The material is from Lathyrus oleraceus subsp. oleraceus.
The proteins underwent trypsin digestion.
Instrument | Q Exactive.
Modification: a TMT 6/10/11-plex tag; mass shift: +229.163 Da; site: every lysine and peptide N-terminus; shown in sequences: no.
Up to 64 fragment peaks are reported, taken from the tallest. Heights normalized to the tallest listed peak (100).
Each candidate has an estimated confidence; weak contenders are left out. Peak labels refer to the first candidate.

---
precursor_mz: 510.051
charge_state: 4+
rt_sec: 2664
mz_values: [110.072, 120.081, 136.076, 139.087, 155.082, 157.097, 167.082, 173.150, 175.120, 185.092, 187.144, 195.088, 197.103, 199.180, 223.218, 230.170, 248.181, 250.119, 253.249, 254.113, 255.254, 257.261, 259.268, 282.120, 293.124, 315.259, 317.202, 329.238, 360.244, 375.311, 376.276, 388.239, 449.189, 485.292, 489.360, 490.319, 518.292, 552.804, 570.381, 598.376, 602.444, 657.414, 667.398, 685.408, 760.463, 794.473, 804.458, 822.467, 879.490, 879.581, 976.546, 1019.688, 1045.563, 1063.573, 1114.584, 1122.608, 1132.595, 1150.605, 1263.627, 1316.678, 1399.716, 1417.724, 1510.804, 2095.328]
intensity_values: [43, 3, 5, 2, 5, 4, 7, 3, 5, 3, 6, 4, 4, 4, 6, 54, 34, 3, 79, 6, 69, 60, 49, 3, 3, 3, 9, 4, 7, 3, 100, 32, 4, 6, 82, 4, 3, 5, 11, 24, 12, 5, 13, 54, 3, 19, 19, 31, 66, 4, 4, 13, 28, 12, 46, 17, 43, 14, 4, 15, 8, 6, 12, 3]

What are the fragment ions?
y1+ +K	376.28
y2+ +L	489.36
y3+ +L	602.44
b1+ +S	317.20
b2+ +A	388.24
b3+ +P	485.29
b4+ +I	598.38
b5+ +S	685.41
b6+ +H	822.47
b7+ +G	879.49
b8+ +P	976.55
b9+ +S	1063.57
b10+ +S	1150.61
b5-H2O+	667.40
b6-H2O+	804.46
b9-H2O+	1045.56
b10-H2O+	1132.60
b12-H2O+	1316.68
b13-H2O+	1417.72
a2+	360.24
a4+	570.38
a5+	657.41
a6+	794.47
a10+	1122.61
GP internal	155.08
PS-CO internal	157.10
PS-H2O internal	167.08
PS internal	185.09
HG internal	195.09
SHG internal	282.12
immonium H	110.07
whole tag	230.17

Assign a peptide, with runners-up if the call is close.
#1 SAPISHGPSSPSTLLK (0.99)

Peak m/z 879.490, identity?
The ion at m/z 879.490 is b7+, corresponding to the first 7 residues (SAPISHG), charge 1+.

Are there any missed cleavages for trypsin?
Zero.